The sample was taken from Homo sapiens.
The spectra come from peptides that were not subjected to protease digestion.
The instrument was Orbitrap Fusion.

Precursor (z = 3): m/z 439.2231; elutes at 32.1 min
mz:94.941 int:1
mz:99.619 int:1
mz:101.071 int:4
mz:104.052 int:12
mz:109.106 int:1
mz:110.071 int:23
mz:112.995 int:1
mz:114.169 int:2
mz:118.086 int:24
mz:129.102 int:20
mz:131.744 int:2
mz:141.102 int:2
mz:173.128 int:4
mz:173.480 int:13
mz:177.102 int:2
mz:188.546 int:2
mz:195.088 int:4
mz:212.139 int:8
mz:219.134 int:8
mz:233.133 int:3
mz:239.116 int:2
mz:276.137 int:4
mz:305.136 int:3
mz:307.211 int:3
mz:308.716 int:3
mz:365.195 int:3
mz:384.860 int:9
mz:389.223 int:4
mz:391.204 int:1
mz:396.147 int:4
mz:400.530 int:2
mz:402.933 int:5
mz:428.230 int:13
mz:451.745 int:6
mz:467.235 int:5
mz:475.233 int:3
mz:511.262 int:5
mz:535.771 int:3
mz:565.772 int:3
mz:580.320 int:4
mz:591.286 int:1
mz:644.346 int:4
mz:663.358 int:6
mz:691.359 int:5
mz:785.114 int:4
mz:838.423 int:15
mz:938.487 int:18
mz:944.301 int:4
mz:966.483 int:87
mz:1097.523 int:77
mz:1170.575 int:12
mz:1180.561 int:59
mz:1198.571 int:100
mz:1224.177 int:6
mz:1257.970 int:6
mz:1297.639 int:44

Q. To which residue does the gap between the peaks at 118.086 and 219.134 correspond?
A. The separation is 101.048, consistent with threonine (T) at residue mass 101.048.

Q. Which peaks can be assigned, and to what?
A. 118.086: y1 | 219.134: y2 | 276.137: b2 | 389.223: b3 | 644.346: b6 | 391.204: b7²⁺ | 838.423: b8 | 966.483: b9 | 1097.523: b10 | 1198.571: b11 | 212.139: b2-CH4SO | 428.230: b4-H2O | 475.233: b9-NH3²⁺ | 1180.561: b11-H2O | 938.487: a9 | 1170.575: a11 | 195.088: int. HG | 239.116: int. TH | 101.071: imm(Q) | 104.052: imm(M) | 110.071: imm(H)

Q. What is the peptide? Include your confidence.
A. KM[Oxidation]IGPTHGQMTV
Confidence in the match: 0.99

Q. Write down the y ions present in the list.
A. y1 and y2.

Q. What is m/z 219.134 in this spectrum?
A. You are looking at y2 at m/z 219.134, which corresponds to the last 2 residues (TV), charge 1+.

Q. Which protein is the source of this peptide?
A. Tyrosine-protein kinase JAK1 (JAK1, P23458), residues 1090 to 1101.